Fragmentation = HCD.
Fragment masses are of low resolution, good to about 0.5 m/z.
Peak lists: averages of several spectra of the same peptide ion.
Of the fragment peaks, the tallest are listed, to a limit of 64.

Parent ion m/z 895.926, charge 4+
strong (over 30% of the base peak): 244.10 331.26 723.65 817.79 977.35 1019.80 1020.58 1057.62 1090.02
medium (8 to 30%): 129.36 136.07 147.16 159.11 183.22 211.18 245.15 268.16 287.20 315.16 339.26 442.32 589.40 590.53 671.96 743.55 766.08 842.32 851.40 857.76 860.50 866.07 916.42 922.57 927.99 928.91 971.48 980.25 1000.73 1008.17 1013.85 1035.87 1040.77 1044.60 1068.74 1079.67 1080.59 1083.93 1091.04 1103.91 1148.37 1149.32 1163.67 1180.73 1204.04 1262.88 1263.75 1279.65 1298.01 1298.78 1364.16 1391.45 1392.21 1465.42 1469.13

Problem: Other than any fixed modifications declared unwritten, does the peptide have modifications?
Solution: Negative.

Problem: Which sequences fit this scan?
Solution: AGDAPLGAFWATQHAQGAQAADNRNPLFDEEPSK [very strong]

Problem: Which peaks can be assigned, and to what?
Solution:
147.16 → y1
159.11 → immonium W
244.10 → b3
287.20 → a4
315.16 → b4
331.26 → y3
442.32 → y4-18
589.40 → y5
723.65 → y12^2
766.08 → y21^3
842.32 → y23^3
851.40 → y7
866.07 → y24^3
927.99 → y25^3
980.25 → y18^2
1000.73 → y27^3
1019.80 → y28^3
1057.62 → b11
1068.74 → b22^2
1079.67 → y20^2
1090.02 → y30^3
1148.37 → y21^2
1262.88 → y23^2
1391.45 → y25^2

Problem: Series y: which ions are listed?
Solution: y1, y3, y5, y7, y12, y18, y20, y21, y23, y24, y25, y27, y28 and y30.

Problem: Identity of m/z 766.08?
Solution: The ion at m/z 766.08 is y21^3, corresponding to the last 21 residues (HAQGAQAADNRNPLFDEEPSK), charge 3+.

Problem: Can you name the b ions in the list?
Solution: b3, b4, b11 and b22.